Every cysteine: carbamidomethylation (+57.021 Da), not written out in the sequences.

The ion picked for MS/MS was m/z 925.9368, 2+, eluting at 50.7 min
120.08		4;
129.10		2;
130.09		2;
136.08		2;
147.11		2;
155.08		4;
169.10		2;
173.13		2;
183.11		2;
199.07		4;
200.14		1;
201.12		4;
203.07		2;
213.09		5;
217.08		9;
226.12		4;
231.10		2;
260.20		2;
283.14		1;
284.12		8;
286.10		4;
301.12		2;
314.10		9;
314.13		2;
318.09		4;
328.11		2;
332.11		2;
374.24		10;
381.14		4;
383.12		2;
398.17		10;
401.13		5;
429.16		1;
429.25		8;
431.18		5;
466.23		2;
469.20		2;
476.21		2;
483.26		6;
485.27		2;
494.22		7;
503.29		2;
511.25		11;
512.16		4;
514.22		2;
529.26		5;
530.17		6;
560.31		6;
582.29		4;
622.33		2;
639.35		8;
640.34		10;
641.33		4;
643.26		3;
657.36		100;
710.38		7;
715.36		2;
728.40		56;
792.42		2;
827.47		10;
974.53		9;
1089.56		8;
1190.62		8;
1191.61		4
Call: LSDDTETDFVAPGENLK
Confidence in the match: 99%
Molecular formula: C79H123N19O32
Error: +0.5 ppm
Explained intensity: 77%
Bonds covered: 12 of 16
Protein match: Eukaryotic peptide chain release factor GTP-binding subunit ERF3B (GSPT2, Q8IYD1)
Neutral mass: 1849.859 Da
Stretches of unproven order: L1-S2, T5-T7
Marked peaks: 120.08 is imm F; 129.10 is y1-H2O; 130.09 is y1-NH3; 147.11 is y1; 155.08 is PG internal; 169.10 is AP internal; 173.13 is a2; 183.11 is b2-H2O; 199.07 is DT-H2O internal; 201.12 is b2; 203.07 is SD internal; 213.09 is TE-H2O internal; 217.08 is DT internal; 226.12 is APG internal; 231.10 is TE internal; 260.20 is y2; 284.12 is PGE internal; 301.12 is GEN internal; 314.10 is DDT-H2O internal; 318.09 is SDD internal; 332.11 is DDT internal; 374.24 is y3; 398.17 is PGEN internal; 431.18 is b4; 485.27 is y4-H2O; 503.29 is y4; 511.25 is PGENL internal; 514.22 is b5-H2O; 560.31 is y5; 639.35 is y6-H2O; 640.34 is y6-NH3; 643.26 is b6-H2O; 657.36 is y6; 728.40 is y7; 827.47 is y8; 974.53 is y9; 1089.56 is y10

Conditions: Species of origin: Homo sapiens. MS/MS fragmentation: HCD.